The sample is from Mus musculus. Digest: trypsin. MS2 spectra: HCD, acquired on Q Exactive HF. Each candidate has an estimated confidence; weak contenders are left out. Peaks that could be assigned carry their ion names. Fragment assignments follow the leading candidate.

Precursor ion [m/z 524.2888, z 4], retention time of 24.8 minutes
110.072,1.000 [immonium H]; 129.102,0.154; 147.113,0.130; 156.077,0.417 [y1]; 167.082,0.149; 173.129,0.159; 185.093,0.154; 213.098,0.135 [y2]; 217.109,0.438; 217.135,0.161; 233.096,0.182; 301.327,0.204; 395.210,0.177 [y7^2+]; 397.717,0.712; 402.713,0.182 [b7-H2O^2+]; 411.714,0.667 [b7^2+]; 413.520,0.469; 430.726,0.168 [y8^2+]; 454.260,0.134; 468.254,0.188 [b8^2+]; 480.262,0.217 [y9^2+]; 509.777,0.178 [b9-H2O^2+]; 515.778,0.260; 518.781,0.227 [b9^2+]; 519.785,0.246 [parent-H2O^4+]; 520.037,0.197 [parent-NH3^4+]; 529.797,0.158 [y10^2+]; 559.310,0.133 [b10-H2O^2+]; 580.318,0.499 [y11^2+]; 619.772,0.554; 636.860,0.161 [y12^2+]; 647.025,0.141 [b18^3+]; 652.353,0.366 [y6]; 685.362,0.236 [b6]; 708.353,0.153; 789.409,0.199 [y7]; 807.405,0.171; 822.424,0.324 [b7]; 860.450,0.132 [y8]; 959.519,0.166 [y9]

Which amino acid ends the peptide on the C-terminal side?
H (histidine).

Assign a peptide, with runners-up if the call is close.
IERQGTHITVVAHSRPVGH (0.99)

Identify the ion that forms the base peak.
That peak, m/z 110.072, is immonium H: the immonium ion of histidine.